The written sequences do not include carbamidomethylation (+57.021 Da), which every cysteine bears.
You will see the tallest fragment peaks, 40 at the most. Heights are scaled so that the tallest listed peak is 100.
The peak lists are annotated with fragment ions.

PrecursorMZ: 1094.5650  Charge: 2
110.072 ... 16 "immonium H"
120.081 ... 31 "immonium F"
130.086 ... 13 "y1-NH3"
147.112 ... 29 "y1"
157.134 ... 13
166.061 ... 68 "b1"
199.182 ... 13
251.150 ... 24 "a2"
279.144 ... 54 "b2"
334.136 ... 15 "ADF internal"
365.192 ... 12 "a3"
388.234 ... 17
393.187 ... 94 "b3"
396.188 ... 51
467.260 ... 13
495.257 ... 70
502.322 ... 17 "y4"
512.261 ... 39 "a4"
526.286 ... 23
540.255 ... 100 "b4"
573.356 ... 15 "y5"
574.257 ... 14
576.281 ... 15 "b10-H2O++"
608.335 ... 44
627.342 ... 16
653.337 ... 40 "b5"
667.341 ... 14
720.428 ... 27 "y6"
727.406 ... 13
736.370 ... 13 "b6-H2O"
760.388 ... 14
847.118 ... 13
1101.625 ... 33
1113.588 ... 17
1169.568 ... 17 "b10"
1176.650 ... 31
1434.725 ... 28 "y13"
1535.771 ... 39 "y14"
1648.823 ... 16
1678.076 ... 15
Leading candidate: (+27.99)-HLNFLTSEQALADFAELIK (high, 90%)
Molecular formula: C100H154N24O31 | Monoisotopic mass: 2187.1212 Da | Precursor error: -2.6 ppm | Share of listed intensity explained: 62% | Bond coverage: 11 of 18 | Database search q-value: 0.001 | Protein: Lysosomal Pro-X carboxypeptidase (PRCP, P42785) | Position in protein: 141-159 | Species: Homo sapiens | Observed mass: 2187.115 Da

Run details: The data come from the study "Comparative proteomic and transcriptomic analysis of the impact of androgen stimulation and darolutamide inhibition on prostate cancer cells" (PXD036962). The material is from Homo sapiens. Conditions of this sample: strain: VCaP; material: prostate cancer cell line. The protease here was trypsin. Fragmentation was carried out by HCD, with Q Exactive Plus as the instrument.